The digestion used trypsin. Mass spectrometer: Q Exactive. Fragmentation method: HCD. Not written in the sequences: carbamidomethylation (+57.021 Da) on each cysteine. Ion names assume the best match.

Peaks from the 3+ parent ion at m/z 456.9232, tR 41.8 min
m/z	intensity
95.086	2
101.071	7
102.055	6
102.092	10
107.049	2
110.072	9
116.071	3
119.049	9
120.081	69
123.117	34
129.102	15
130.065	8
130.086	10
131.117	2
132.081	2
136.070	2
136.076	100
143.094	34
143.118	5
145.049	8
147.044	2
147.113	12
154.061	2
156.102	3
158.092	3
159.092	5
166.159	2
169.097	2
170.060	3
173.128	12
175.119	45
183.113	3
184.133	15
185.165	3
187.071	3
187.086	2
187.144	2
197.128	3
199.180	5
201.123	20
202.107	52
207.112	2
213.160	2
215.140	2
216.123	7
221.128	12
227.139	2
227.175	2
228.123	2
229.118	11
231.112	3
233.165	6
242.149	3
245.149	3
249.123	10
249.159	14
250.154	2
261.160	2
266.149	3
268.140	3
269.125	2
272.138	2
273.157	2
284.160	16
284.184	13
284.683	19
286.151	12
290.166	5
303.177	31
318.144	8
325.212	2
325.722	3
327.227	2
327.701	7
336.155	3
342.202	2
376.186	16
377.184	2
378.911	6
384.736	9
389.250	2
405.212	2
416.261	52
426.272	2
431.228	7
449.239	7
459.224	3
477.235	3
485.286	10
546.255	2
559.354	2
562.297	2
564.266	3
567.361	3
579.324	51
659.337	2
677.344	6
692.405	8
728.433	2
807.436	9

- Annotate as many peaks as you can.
  101.071 is imm. Q, 120.081 is imm. F, 136.076 is imm. Y, 158.092 is y1-NH3, 173.128 is a2, 175.119 is y1, 183.113 is b2-H2O, 201.123 is b2, 221.128 is internal-TF-CO, 229.118 is internal-LD, 231.112 is internal-TF-H2O, 233.165 is internal-FL-CO, 242.149 is internal-IQ, 249.123 is internal-TF, 261.160 is internal-FL, 284.160 is b3-H2O, 286.151 is y2-NH3, 290.166 is y4^2+, 303.177 is y2, 318.144 is internal-STF-H2O, 336.155 is internal-STF, 342.202 is internal-LDI, 376.186 is internal-FLD, 405.212 is internal-YIQ, 416.261 is y3, 431.228 is b4-H2O, 449.239 is b4, 477.235 is internal-TFLD, 562.297 is y4-NH3, 579.324 is y4, 659.337 is b6-H2O, 677.344 is b6, 692.405 is y5, 807.436 is y6

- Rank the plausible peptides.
  ISTFLDIYIQR
Probability correct: 99%

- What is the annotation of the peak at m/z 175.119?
  m/z 175.119 = y1; the last residue (R), charge 1+.

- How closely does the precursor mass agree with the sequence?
  The calculated m/z comes out at 456.9222, for an error of +2.1 ppm.

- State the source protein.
  Formate acetyltransferase (pflB, A0A9E1LX87, Faecalibacterium prausnitzii), residues 274 to 284.

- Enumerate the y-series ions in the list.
  y1, y2, y3, y4, y5 and y6.